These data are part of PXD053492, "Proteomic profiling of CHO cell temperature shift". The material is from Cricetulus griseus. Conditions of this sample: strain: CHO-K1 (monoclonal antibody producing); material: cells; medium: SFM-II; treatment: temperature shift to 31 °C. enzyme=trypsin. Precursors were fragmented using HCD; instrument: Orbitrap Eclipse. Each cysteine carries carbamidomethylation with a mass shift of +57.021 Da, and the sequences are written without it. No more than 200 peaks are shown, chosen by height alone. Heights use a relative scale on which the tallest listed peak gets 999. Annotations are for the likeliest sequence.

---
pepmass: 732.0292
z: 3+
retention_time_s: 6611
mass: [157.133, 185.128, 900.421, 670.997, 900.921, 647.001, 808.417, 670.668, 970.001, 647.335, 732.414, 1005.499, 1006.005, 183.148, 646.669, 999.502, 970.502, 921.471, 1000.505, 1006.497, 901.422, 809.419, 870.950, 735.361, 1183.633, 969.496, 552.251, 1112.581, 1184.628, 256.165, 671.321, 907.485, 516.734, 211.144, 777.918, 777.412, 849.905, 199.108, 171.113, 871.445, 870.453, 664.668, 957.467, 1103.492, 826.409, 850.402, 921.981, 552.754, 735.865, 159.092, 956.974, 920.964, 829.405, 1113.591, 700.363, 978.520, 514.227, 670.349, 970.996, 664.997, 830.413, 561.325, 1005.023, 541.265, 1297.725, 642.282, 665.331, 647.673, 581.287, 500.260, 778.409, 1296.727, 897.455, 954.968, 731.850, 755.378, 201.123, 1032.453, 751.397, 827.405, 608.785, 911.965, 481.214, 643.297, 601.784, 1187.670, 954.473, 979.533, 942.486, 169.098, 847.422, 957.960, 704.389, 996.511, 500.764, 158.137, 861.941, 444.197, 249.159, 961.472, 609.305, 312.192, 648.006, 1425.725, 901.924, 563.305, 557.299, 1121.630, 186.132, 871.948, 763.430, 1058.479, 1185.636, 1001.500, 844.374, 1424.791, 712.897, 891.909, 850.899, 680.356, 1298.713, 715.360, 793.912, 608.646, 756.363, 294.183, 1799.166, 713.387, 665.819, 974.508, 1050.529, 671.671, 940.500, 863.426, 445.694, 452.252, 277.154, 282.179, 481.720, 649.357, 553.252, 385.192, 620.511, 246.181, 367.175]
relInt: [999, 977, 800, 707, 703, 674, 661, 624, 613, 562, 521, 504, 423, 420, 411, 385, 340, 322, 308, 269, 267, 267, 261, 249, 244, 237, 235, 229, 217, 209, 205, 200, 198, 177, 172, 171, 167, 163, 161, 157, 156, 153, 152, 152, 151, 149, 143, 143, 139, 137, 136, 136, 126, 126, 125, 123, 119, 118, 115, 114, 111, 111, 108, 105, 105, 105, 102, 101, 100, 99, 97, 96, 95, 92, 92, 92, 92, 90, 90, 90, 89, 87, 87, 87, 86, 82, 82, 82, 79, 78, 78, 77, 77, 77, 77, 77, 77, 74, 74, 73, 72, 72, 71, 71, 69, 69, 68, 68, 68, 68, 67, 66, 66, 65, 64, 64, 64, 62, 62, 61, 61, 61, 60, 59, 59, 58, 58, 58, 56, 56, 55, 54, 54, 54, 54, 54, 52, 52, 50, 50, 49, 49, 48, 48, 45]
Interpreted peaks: 294.183 -> y2, 452.252 -> y4, 581.287 -> y5, 680.356 -> y6, 751.397 -> y7, 808.417 -> y8, 907.485 -> y9, 978.520 -> y10, 735.361 -> y15 2+, 849.905 -> y17 2+, 900.421 -> y18 2+, 956.974 -> y19 2+, 1005.499 -> y20 2+, 185.128 -> b2, 282.179 -> b3, 277.154 -> y2-NH3, 891.909 -> y18-NH3 2+, 1425.725 -> b15-H2O, 157.133 -> a2, 312.192 -> internal-PIT, 158.137 -> a2 isotope, 186.132 -> b2 isotope, 735.865 -> y15 2+ isotope, 809.419 -> y8 isotope, 850.402 -> y17 2+ isotope, 850.899 -> y17 2+ 2nd isotope, 900.921 -> y18 2+ isotope, 901.422 -> y18 2+ 2nd isotope, 901.924 -> y18 2+ 3rd isotope, 1006.005 -> y20 2+ isotope
First choice: LAPITNDPTEAAAVGAVEASFK and a sodium ion in place of a proton (+21.982 Da), position not fixed by the fragments
How sure: 90%
Neutral mass: 2193.066 Da